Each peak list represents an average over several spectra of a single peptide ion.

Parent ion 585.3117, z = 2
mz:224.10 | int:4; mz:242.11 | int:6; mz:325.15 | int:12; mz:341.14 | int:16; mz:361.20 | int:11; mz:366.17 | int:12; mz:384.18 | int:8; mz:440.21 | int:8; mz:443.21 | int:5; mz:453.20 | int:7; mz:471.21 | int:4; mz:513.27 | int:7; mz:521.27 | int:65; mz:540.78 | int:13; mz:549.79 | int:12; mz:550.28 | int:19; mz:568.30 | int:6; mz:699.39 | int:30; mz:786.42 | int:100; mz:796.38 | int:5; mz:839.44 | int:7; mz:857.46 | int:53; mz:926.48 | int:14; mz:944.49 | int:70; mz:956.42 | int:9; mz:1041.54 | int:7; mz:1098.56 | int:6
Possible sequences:
#1 AGPSASLPQDVK (99%)
Modified residues: none
Calculated monoisotopic mass: 1168.6088 Da
Matched intensity: 90%
Bond coverage: 7 of 11
Explained peaks:
| m/z | ion |
|---|---|
| 786.42 | y7 |
| 944.49 | y9 |
| 521.27 | y10 2+ |
| 857.46 | y8 |
| 699.39 | y6 |
| 341.14 | int. PQD |
| 926.48 | y9-H2O |
| 540.78 | y11-H2O 2+ |
| 366.17 | b5-H2O |
| 549.79 | y11 2+ |
| 361.20 | y3 |
| 384.18 | b5 |
| 440.21 | int. PQDV |
| 839.44 | y8-H2O |
| 1041.54 | y10 |
| 453.20 | b6-H2O |
| 568.30 | y5-H2O |
| 1098.56 | y11 |
| 242.11 | int. GPS |
| 443.21 | a6 |
| 224.10 | int. GPS-H2O |
| 471.21 | b6 |

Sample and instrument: The sample analysed here came from Zea mays. The spectra were recorded with CID fragmentation.